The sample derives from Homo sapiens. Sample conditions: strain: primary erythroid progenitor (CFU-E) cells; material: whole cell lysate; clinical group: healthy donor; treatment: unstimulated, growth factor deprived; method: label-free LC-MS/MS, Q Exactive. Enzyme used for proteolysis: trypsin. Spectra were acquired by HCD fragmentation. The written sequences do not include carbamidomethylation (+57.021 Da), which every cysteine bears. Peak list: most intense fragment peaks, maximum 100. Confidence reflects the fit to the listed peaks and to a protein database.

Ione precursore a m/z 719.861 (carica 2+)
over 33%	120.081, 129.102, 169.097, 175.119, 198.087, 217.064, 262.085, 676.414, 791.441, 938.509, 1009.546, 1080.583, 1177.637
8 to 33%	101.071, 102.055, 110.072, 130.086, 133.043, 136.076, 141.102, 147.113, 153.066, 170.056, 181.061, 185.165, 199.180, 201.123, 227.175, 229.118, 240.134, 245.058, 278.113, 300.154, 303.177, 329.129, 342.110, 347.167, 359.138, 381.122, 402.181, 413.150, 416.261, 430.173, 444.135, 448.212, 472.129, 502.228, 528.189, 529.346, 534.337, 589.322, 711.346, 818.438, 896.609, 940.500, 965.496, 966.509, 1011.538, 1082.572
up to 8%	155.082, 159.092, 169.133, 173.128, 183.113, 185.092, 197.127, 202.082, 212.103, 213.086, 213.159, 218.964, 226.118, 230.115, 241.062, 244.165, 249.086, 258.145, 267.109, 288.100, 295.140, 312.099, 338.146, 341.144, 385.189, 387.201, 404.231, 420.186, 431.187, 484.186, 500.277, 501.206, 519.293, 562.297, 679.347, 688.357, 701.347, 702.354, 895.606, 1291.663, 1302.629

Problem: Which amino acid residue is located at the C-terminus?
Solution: R = arginine.

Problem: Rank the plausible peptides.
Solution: M(+15.99)NPAAFDFLLQR - 99%

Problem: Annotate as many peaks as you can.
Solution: Q immonium at 101.071, F immonium at 120.081, int(PA-CO) at 141.102, int(PA) at 169.097, y1 at 175.119, b2-CH4SO at 198.087, int(LL-CO) at 199.180, int(NP) at 212.103, int(LL) at 227.175, int(PAA) at 240.134, b2-NH3 at 245.058, b2 at 262.085, b3-CH4SO at 295.140, y2 at 303.177, b3-NH3 at 342.110, b3 at 359.138, int(PAAF) at 387.201, a4 at 402.181, b4-NH3 at 413.150, y3 at 416.261, b4 at 430.173, b5-NH3 at 484.186, int(PAAFD) at 502.228, y4 at 529.346, y10^2 at 589.322, y5 at 676.414, prec-NH3^2 at 711.346, y6 at 791.441, y7 at 938.509, y8 at 1009.546, y9 at 1080.583, y10 at 1177.637

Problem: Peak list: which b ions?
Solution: b2, b3 and b4.

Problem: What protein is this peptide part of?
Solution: DNA polymerase epsilon catalytic subunit A (POLE, Q07864), residues 562 to 573.

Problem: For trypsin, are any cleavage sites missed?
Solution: Missed cleavages: none.